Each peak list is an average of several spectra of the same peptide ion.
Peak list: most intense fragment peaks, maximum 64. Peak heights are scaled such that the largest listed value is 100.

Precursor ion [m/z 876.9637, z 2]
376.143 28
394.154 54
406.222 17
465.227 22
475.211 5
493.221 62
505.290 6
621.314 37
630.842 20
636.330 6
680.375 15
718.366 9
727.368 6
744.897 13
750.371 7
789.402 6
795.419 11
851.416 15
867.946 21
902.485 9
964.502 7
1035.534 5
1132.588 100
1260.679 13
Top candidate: YTEVKPALTNMVSATK - firm, 99%
Modified residues: none | Chemical formula: C77H129N19O25S | Matched intensity: 99% | Backbone bonds with an ion: 12 of 15 | Order not fixed by the main ion series: S13-K16
Peak labels: y(4)+ = 406.222, y(5)+ = 505.290, y(6)+ = 636.330, y(7)+ = 750.371, y(8)+ = 851.416, y(9)+ = 964.502, y(10)+ = 1035.534, y(11)+ = 1132.588, y(12)+ = 1260.679, y(12)++ = 630.842, y(13)++ = 680.375, y(14)++ = 744.897, y(15)++ = 795.419, b(3)+ = 394.154, b(4)+ = 493.221, b(5)+ = 621.314, b(6)+ = 718.366, b(7)+ = 789.402, b(8)+ = 902.485, b(3)-H2O+ = 376.143, b(4)-H2O+ = 475.211, a(4)+ = 465.227, prec-H2O++ = 867.946

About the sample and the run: In terms of species, the sample is from Zea mays. The method of fragmentation was CID.